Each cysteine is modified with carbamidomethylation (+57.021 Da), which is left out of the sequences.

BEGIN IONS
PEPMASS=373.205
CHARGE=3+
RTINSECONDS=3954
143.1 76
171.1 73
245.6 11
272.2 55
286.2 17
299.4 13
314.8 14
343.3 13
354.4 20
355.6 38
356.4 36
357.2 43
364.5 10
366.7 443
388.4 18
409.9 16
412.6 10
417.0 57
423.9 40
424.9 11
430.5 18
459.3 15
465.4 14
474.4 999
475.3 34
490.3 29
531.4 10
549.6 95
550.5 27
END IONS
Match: GLDVDKFAPR (99%)
Mods: none
Formula: C50H80N14O15
Explained intensity: 59%
Backbone bonds with an ion: 4 of 9
Order taken from the database: G1-L2, V4-K6, F7-A8, P9-R10
Fragment matches:
143.1 → a2
171.1 → b2
272.2 → y2
417.0 → y7^2+
423.9 → b8^2+
474.4 → y8^2+
490.3 → y4

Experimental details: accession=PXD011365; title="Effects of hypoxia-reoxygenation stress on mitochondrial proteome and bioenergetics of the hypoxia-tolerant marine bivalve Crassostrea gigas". The sample material stems from Magallana gigas. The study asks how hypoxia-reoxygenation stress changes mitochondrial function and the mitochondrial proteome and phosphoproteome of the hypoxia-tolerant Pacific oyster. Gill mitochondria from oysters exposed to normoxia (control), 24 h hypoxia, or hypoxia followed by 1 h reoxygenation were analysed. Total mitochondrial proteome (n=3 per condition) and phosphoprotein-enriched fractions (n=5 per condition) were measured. Sample conditions: material: gill mitochondria; extract: phosphoprotein-enriched mitochondrial proteins. Protease used: trypsin. The technique used to fragment the peptides was CID. MS2 resolution: low (0.5 m/z tolerance).